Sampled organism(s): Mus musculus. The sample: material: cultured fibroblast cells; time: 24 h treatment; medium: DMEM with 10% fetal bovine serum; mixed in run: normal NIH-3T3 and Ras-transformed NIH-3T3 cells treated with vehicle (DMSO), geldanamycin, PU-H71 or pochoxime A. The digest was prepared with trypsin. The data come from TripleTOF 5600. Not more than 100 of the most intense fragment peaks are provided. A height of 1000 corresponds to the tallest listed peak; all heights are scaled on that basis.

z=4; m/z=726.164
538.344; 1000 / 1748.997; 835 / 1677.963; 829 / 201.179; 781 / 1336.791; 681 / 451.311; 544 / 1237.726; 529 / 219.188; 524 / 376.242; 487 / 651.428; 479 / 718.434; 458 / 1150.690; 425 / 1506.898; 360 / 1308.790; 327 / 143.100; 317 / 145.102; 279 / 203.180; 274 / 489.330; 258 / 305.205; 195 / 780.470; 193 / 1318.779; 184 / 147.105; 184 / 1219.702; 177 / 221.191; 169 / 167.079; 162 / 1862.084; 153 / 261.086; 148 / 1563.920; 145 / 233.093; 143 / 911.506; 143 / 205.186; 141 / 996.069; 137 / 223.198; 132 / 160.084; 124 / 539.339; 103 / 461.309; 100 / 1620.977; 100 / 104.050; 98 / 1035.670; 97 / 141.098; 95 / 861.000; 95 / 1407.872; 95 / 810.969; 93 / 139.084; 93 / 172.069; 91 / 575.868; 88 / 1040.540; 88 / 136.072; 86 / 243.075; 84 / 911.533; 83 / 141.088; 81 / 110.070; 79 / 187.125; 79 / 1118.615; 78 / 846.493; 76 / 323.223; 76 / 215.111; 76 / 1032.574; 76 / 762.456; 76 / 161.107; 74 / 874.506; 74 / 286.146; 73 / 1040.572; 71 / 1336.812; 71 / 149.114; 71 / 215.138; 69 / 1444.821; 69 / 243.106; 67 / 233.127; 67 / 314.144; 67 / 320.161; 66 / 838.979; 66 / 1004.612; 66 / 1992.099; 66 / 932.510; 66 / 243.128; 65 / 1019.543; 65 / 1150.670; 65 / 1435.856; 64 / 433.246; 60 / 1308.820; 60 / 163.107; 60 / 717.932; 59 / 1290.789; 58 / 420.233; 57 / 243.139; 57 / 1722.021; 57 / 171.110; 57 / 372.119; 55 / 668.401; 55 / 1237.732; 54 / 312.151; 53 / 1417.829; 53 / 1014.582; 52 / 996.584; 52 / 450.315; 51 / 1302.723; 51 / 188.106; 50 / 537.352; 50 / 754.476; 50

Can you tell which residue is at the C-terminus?
Lysine, i.e. K.

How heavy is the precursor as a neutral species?
Result 2900.627 Da; calc: (m/z − 1.00728) × 4.

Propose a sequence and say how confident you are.
[iTRAQ8plex]-AIK[iTRAQ8plex]NDSVVAGGGAIEMELSK[iTRAQ8plex]
Probability correct: 0.99

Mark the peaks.
imm. M at 104.050, int VA at 171.110, int GGG at 172.069, int EM-CO at 233.093, int AGGG at 243.106, int EM at 261.086, b1 at 376.242, y1 at 451.311, b3(2+) at 461.309, b2 at 489.330, y2 at 538.344, y3 at 651.428, b8(2+) at 718.434, y4-H2O at 762.456, y4 at 780.470, b11(2+) at 810.969, y5 at 911.506, b15(2+) at 996.069, b4 at 1035.670, y6 at 1040.572, b5 at 1150.690, b6-H2O at 1219.702, b6 at 1237.732, b7-H2O at 1318.779, b7 at 1336.812, a8 at 1407.872, b8-H2O at 1417.829, b8 at 1435.856, b9 at 1506.898, b10 at 1563.920, b11 at 1620.977, b12 at 1677.963, b13 at 1748.997, b14 at 1862.084

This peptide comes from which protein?
T-complex protein 1 subunit eta (Cct7, P80313), residues 399 to 418.